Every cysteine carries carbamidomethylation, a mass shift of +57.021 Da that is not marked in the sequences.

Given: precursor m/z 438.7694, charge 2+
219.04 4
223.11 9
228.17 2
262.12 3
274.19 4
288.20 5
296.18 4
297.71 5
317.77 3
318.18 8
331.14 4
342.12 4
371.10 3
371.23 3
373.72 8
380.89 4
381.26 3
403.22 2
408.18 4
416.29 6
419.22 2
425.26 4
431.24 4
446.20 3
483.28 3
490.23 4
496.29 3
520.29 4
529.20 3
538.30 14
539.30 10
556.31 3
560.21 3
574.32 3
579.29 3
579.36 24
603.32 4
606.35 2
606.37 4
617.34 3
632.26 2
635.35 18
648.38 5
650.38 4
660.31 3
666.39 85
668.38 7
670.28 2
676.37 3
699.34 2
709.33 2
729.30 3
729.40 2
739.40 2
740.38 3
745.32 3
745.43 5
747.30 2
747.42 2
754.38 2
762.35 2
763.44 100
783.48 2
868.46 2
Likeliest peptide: IPSYLRK (confidence 99%)
Formula: C41H69N11O10
Mass error: +1.5 ppm
Backbone bonds with an ion: 5 of 6
Observed mass: 875.524 Da
Assignments:
219.04 4 ?
223.11 9 ?
228.17 2 ?
262.12 3 ?
274.19 4 ?
288.20 5 ?
296.18 4 ?
297.71 5 ?
317.77 3 ?
318.18 8 ?
331.14 4 ?
342.12 4 ?
371.10 3 ?
371.23 3 ?
373.72 8 y6-NH3(2+)
380.89 4 ?
381.26 3 ?
403.22 2 ?
408.18 4 ?
416.29 6 y3
419.22 2 ?
425.26 4 ?
431.24 4 ?
446.20 3 ?
483.28 3 ?
490.23 4 ?
496.29 3 ?
520.29 4 ?
529.20 3 ?
538.30 14 ?
539.30 10 ?
556.31 3 b5-H2O
560.21 3 ?
574.32 3 b5
579.29 3 ?
579.36 24 y4
603.32 4 ?
606.35 2 ?
606.37 4 ?
617.34 3 internal PSYLR
632.26 2 ?
635.35 18 ?
648.38 5 y5-H2O
650.38 4 ?
660.31 3 ?
666.39 85 y5
668.38 7 ?
670.28 2 ?
676.37 3 ?
699.34 2 ?
709.33 2 ?
729.30 3 ?
729.40 2 ?
739.40 2 ?
740.38 3 ?
745.32 3 ?
745.43 5 y6-H2O
747.30 2 ?
747.42 2 ?
754.38 2 ?
762.35 2 ?
763.44 100 y6
783.48 2 ?
868.46 2 ?

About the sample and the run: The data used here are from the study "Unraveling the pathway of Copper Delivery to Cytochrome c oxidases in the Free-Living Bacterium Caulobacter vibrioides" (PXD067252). The biological source of the sample is Caulobacter vibrioides NA1000. Sample details: strain: NA1000; material: whole cells. The sample was digested using trypsin. For these measurements the instrument was timsTOF Pro.